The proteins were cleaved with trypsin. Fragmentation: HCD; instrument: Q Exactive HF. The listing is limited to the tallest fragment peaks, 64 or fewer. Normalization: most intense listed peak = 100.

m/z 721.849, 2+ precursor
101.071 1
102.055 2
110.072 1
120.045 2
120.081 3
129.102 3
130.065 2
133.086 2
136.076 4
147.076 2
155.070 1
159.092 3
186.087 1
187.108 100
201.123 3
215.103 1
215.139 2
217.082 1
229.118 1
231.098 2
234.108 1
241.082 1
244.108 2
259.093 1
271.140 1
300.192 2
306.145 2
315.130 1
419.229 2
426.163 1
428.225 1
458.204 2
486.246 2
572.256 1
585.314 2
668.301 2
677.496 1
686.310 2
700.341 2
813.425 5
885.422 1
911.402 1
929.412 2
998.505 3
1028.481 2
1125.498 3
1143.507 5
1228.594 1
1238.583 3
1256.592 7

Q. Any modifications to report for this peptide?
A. Yes - a diglycine remnant of ubiquitin on K5.

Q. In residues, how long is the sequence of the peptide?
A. 12 residues.

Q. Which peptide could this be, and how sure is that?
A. {"EEGQK(gg)GWVDIPA": 0.99}

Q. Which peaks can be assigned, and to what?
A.
  101.07 Imm-Q
  102.06 a1
  159.09 Imm-W
  186.09 int GQ
  187.11 y2
  201.12 int DI-CO
  215.10 int VD
  229.12 int DI
  231.10 a2
  241.08 b2-H2O
  244.11 int GW
  259.09 b2
  300.19 y3
  315.13 int EGQ
  426.16 b4-H2O
  428.23 int GQK(gg)
  458.20 int GWVD
  486.25 int K(gg)GW
  572.26 b9++
  585.31 int K(gg)GWV
  668.30 b5-H2O
  686.31 b5
  911.40 b7-H2O
  929.41 b7
  1028.48 b8
  1125.50 b9-H2O
  1143.51 b9
  1228.59 a10
  1238.58 b10-H2O
  1256.59 b10

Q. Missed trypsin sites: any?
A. No, none.

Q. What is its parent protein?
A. Vacuolar protein sorting-associated protein 13 (vps-13a, Q94010), residues 2371 to 2382.

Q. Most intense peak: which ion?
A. m/z 187.108 is labelled y2, which refers to the last 2 residues (PA), charge 1+.